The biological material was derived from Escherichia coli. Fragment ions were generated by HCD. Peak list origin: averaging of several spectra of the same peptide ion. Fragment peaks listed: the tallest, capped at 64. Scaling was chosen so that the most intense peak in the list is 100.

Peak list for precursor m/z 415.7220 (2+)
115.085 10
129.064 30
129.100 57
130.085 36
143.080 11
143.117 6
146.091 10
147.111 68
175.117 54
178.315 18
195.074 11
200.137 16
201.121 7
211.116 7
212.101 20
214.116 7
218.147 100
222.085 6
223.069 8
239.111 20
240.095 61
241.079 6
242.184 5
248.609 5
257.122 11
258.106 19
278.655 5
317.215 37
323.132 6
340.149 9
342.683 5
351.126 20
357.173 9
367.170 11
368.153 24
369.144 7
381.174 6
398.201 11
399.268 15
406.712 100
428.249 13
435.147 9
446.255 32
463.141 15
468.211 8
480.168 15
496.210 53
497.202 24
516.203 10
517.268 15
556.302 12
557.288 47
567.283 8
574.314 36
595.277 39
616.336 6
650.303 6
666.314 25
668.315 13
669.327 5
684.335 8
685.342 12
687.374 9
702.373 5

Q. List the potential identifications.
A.
#1 QQQEVAK | 0.99

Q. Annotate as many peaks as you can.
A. 147.111 y1, 218.147 y2, 317.215 y3, 446.255 y4, 574.314 y5, 702.373 y6, 257.122 b2, 129.100 y1-H2O, 130.085 y1-NH3, 200.137 y2-H2O, 201.121 y2-NH3, 428.249 y4-H2O, 556.302 y5-H2O, 557.288 y5-NH3, 278.655 y5-H2O++, 685.342 y6-NH3, 342.683 y6-H2O++, 239.111 b2-H2O, 240.095 b2-NH3, 367.170 b3-H2O, 368.153 b3-NH3, 496.210 b4-H2O, 595.277 b5-H2O, 666.314 b6-H2O, 406.712 precursor-H2O++, 258.106 QE internal, 357.173 QEV internal